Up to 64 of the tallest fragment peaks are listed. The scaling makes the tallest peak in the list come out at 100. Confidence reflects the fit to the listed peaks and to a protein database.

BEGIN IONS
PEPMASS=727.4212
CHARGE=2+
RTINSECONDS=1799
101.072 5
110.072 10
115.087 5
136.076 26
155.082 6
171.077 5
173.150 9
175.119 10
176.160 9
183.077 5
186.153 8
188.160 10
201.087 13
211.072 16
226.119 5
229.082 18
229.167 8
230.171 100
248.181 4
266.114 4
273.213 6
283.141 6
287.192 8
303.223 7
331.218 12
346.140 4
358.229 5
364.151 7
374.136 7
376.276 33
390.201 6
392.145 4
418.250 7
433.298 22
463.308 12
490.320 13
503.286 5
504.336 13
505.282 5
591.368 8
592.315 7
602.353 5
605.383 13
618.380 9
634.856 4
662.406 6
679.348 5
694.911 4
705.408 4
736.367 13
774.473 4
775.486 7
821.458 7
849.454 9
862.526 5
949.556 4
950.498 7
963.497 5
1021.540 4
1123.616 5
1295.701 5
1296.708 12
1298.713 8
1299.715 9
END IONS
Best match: [+229.1629]-TSSSSGLTAGK[+229.1629]
Match probability: 0.99
PTMs: a TMT 6/10/11-plex tag on the N-terminus and a TMT 6/10/11-plex tag on K11
Chemical formula: C55[13C]8H110N14[15N]2O22
Calculated mass: 1452.8190 Da
Intensity explained: 45%
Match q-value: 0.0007
Protein match: MICOS complex subunit Mic60 (Immt, Q8CAQ8)
Location: 35-45
Organism: Mus musculus
Measured neutral mass: 1452.828 Da
Termini: one end was not made by the enzyme
Order taken from the database: none
Labelled peaks: 230.171 intact tag | 303.223 a1 | 331.218 b1 | 376.276 y1 | 418.250 b2 | 433.298 y2 | 504.336 y3 | 505.282 b3 | 592.315 b4 | 605.383 y4 | 679.348 b5 | 736.367 b6 | 775.486 y6 | 821.458 a7 | 849.454 b7 | 862.526 y7 | 949.556 y8 | 950.498 b8 | 1021.540 b9 | 1123.616 y10

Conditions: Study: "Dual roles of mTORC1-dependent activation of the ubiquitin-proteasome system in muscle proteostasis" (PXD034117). Material from Mus musculus was analysed. Sample details: material: skeletal muscle. Protease for the digest: trypsin. Recorded on Q Exactive HF.